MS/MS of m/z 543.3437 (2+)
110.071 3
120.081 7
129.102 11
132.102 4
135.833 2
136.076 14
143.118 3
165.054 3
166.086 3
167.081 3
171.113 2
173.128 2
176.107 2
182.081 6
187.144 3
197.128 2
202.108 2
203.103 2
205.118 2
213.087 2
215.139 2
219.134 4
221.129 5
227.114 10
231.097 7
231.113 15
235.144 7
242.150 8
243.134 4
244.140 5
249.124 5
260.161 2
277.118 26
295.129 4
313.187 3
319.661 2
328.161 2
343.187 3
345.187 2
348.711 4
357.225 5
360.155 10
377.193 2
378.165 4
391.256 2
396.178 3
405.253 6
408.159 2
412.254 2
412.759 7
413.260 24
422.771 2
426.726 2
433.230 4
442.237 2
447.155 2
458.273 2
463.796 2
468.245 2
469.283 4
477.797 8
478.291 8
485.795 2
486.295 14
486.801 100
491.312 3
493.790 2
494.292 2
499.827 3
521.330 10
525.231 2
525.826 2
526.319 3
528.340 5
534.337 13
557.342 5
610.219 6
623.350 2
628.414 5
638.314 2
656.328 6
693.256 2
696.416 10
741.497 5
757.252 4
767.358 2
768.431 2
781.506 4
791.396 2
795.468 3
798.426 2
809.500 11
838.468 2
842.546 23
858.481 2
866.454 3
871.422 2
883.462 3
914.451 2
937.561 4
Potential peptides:
  SRTLVRLQL (0.99)
PTMs: none; Chemical formula: C47H88N16O13; Theoretical neutral mass: 1084.6717 Da; Explained intensity: 30%; Bonds covered: 8 of 8; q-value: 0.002; Organism: Homo sapiens
What each peak is: y1 132.102 | y2 260.161 | y5 628.414 | y6 741.497 | y7 842.546 | y8++ 499.827 | b2 244.140 | b3 345.187 | b4 458.273 | b5 557.342 | b6++ 357.225 | b8++ 477.797 | y2-H2O 242.150 | y2-NH3 243.134 | y7-NH3++ 413.260 | y8-NH3++ 491.312 | b2-NH3 227.114 | b3-NH3 328.161 | b4-NH3++ 221.129 | b6-NH3 696.416 | b6-NH3++ 348.711 | b7-NH3 809.500 | b7-NH3++ 405.253 | b8-NH3 937.561 | b8-NH3++ 469.283 | prec-H2O++ 534.337

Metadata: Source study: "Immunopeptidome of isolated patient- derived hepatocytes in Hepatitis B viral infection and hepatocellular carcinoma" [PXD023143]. Sample source (organism): Homo sapiens. Sample conditions: extract: HLA-I bound peptides (immunoprecipitation). There was no protease digestion in this experiment. For these measurements the instrument was Orbitrap Fusion Lumos and fragmentation was done by HCD.